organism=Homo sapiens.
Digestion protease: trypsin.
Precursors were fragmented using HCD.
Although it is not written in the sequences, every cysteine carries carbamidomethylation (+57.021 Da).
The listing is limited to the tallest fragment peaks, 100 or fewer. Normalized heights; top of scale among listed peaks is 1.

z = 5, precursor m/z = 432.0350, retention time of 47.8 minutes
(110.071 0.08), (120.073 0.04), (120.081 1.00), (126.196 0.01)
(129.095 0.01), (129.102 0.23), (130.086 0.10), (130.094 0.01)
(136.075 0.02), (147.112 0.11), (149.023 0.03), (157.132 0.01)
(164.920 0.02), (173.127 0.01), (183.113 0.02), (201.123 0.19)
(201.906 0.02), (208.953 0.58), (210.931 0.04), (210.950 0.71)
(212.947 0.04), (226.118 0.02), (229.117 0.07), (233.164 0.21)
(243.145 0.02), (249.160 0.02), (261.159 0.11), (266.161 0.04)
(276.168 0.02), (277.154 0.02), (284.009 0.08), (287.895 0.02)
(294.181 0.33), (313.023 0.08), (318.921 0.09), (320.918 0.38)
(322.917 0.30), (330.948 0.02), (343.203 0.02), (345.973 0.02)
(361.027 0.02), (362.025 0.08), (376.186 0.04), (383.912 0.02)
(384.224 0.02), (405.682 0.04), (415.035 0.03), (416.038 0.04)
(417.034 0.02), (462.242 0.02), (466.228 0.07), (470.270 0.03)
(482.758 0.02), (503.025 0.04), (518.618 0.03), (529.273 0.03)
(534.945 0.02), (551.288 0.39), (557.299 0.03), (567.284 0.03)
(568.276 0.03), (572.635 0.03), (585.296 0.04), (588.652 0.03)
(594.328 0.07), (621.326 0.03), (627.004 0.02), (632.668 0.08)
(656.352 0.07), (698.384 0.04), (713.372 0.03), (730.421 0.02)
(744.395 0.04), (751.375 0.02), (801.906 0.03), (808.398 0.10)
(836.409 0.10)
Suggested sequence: FLDLNKNPIHKIQEGDFK
Est. probability: 0.99
Modified residues: none
Explained intensity: 51%
Cleavages seen: 11 of 17
Organism: Homo sapiens
Precursor neutral mass: 2155.139 Da
Peaks accounted for: {"Imm-H": 110.07, "Imm-F": 120.08, "y1-H2O": 129.10, "y1-NH3": 130.09, "y1": 147.11, "internal LD-CO": 201.12, "internal LD": 229.12, "a2": 233.16, "b2-H2O": 243.15, "b2": 261.16, "internal HK": 266.16, "y2-H2O": 276.17, "y2-NH3": 277.15, "y2": 294.18, "b3": 376.19, "internal NPIH": 462.24, "y4": 466.23, "internal LNKN": 470.27, "y8(2+)": 482.76, "y13(3+)": 518.62, "y9(2+)": 551.29, "b5-H2O": 585.30, "y15(3+)": 594.33, "y16(3+)": 632.67, "y11(2+)": 656.35, "y12(2+)": 713.37, "y7": 836.41}